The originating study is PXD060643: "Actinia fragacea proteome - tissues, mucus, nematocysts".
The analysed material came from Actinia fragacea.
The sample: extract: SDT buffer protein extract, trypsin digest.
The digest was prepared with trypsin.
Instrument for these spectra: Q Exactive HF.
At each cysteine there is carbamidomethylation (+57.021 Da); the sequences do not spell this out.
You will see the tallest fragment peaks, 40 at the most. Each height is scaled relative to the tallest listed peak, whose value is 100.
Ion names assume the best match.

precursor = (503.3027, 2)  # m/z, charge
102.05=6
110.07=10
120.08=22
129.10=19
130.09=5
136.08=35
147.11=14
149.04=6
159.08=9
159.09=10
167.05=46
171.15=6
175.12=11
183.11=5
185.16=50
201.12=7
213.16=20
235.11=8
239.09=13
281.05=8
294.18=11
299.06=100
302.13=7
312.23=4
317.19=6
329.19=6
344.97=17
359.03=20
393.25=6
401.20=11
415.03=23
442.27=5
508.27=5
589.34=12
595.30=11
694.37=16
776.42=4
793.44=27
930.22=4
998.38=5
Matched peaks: 147.11 is y1+, 294.18 is y2+, 393.25 is y3+, 508.27 is y4+, 595.30 is y5+, 694.37 is y6+, 793.44 is y7+, 213.16 is b2+, 312.23 is b3+, 129.10 is y1-H2O+, 130.09 is y1-NH3+, 776.42 is y7-NH3+, 185.16 is a2+, 302.13 is int(VSD), 401.20 is int(VVSD), 120.08 is imm. F
Candidate peptides:
* VIVVSDVFK (confidence 0.99)
Chemical formula: C48H80N10O13
Monoisotopic mass: 1004.5906 Da
Explained intensity: 38%
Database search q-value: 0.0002
Residues whose order the peaks leave open: V1-I2